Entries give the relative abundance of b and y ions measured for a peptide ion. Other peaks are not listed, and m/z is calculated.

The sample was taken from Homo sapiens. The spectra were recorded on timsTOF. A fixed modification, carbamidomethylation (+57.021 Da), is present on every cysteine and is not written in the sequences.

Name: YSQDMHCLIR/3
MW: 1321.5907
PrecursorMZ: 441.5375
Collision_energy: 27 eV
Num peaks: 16
281.163 60 y4 2+
288.203 24 y2
349.692 35 y5 2+
379.161 35 b3
401.287 36 y3
415.212 44 y6 2+
472.726 93 y7 2+
494.188 43 b4
536.755 82 y8 2+
561.318 100 y4
580.271 57 y9 2+
625.229 16 b5
698.377 29 y5
762.288 42 b6
829.417 24 y6
944.444 33 y7

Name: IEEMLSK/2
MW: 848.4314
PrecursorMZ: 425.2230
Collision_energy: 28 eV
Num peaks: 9
234.145 20 y2
243.134 18 b2
347.229 7 y3
372.177 27 b3
478.269 33 y4
503.217 19 b4
607.312 100 y5
703.333 19 b6
736.355 72 y6

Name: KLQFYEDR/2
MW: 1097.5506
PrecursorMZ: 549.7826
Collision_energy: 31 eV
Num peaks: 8
242.186 48 b2
370.245 21 b3
517.313 51 b4
582.252 28 y4
729.320 100 y5
857.379 46 y6
924.446 19 b7
970.463 67 y7